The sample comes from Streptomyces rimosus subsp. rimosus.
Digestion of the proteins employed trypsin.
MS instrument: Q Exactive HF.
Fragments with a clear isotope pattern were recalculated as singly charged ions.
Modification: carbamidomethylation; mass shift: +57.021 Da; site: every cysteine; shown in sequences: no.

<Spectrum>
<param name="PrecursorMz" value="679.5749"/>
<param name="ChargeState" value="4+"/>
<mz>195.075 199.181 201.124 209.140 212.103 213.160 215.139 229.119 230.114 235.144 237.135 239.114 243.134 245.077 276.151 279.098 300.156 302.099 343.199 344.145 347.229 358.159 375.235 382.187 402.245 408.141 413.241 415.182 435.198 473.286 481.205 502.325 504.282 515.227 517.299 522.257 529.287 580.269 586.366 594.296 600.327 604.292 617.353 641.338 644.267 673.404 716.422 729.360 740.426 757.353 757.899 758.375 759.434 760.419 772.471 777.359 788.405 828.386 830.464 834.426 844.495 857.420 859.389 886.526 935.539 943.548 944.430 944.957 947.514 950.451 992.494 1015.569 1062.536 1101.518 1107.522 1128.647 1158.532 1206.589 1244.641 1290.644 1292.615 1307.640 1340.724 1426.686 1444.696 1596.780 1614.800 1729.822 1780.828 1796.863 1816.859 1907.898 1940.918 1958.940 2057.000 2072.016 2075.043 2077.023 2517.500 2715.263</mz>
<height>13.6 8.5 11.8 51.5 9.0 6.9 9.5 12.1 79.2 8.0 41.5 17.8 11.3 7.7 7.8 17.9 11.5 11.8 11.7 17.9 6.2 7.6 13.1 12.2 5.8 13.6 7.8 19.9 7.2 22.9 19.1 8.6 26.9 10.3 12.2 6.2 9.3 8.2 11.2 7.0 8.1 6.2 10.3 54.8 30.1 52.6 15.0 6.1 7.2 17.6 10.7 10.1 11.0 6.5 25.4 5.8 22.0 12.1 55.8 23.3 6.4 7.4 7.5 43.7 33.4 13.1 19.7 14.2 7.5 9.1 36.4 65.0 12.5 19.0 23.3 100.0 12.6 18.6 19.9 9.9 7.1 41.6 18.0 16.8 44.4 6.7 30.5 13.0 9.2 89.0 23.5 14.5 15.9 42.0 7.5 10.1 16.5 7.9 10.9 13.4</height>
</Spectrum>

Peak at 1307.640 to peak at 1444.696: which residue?
A gap of 137.056 fits histidine (H), residue mass 137.059.

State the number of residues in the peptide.
24 residues in total.

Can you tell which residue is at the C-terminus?
That is arginine (R).

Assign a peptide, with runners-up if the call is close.
HVYDELAASDGLHTVDGFFHELSR
P(correct): 99%
Other possibilities: none found

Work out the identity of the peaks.
| m/z | ion |
|---|---|
| 375.235 | y3 |
| 504.282 | y4 |
| 641.338 | y5 |
| 788.405 | y6 |
| 992.494 | y8 |
| 1107.522 | y9 |
| 1206.589 | y10 |
| 1307.640 | y11 |
| 1444.696 | y12 |
| 1614.800 | y14 |
| 1729.822 | y15 |
| 1816.859 | y16 |
| 1958.940 | y18 |
| 2072.016 | y19 |
| 237.135 | b2 |
| 515.227 | b4 |
| 644.267 | b5 |
| 757.353 | b6 |
| 828.386 | b7 |
| 1780.828 | b17 |
| 1426.686 | y12-H2O |
| 1596.780 | y14-H2O |
| 1940.918 | y18-H2O |
| 382.187 | b3-H2O |
| 209.140 | a2 |
| 729.360 | a6 |
| 2715.263 | precursor |
| 212.103 | int(AAS-H2O) |
| 230.114 | int(AAS) |
| 343.199 | int(LAAS) |
| 358.159 | int(DEL) |
| 408.141 | int(YDE) |

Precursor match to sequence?
Since the calculated m/z is 679.5754, the error works out to -0.7 ppm.

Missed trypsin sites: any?
No missed cleavages.

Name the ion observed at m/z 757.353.
The ion observed at m/z 757.353 is b6. It represents the first 6 residues (HVYDEL), charge 1+.